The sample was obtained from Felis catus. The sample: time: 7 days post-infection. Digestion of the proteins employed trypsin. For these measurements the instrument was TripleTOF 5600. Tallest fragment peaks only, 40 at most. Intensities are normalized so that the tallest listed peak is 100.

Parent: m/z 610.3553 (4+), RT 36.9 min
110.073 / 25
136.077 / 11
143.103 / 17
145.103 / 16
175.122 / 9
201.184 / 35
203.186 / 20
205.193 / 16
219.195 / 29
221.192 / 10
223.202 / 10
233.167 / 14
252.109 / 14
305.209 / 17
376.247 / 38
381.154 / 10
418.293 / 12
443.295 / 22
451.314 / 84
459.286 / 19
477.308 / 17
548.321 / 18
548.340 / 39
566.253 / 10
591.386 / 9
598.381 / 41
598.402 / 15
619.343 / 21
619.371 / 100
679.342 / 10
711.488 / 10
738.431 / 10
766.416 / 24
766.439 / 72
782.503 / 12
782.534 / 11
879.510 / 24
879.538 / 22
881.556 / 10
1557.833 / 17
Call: (+304.21)-ATAAFILANEHNVALFK(+304.21) - firm, 99%
Modified residues: an iTRAQ 8-plex tag on the N-terminus and an iTRAQ 8-plex tag on K17
Calculated mass: 2437.3943 Da
Cleavages seen: 9 of 16
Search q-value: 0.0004
From protein: Importin N-terminal domain-containing protein (IPO5, A0ABI7YHW3)
Location: 214-230
Protein's organism: Felis catus
Precursor neutral mass: 2437.392 Da
Stretches of unproven order: T2-A3, L7-N12, A14-L15
Assignments: b4 (619.371), y1 (451.314), b5 (766.439), y2 (598.381), b3 (548.340), b1 (376.247), immonium H (110.073), b6 (879.510), b2-H2O (459.286), cleaved tag (305.209), b12 (1557.833), internal HN (252.109), y4 (782.503), y5 (881.556)